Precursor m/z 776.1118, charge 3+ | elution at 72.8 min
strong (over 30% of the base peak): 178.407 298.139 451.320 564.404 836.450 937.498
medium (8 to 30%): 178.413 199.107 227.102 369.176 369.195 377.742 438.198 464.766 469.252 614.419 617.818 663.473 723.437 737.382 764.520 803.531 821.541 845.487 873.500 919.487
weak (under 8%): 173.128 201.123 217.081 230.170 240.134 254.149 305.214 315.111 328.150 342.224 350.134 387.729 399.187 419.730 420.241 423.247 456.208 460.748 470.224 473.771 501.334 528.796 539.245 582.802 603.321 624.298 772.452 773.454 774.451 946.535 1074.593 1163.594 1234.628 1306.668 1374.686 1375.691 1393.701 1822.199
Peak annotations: y1 +K[TMTpro] 451.320, y2 +I 564.404, y3 +V 663.473, y4 +T 764.520, y5 +G 821.541, b1 +[TMTpro]-D 420.241, b3 +M[Oxidation]G 624.298, b4 +L 737.382, b5 +V 836.450, b6 +T 937.498, b8 +PE 1163.594, b9 +A 1234.628, y5-H2O 803.531, b5-CH4SO 772.452, b6-CH4SO 873.500, b6-H2O 919.487, b11-H2O 1374.686, VT-CO internal 173.128, TP internal 199.107, VT internal 201.123, PE internal 227.102, PEA internal 298.139, TPE internal 328.150, PEAA internal 369.176, TPEA internal 399.187, PEAAS internal 456.208, tag ion 305.214, b11-H2O+i 1375.691
Match: [TMTpro]-DM[Oxidation]GLVTPEAASLGTVIK[TMTpro]
Match probability: 99%
Molecular formula: C90[13C]14H178N20[15N]4O32S; Intensity explained: 60%; Cleavages seen: 12 of 16; Order not shown by the fragments: M2-G3, P7-E8, A10-L12

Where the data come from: The sample was sourced from Homo sapiens. The sample: strain: HCT116; material: cell lysate; extract: soluble fraction after 48-58 °C heat gradient; multiplexed treatments: water control, O-acetyl-ADP-ribose, ADP-ribose, nicotinamide, NAD, AMP (1 mM each). Protein cleavage by trypsin. Instrument: Orbitrap Fusion Lumos (fragmentation by HCD).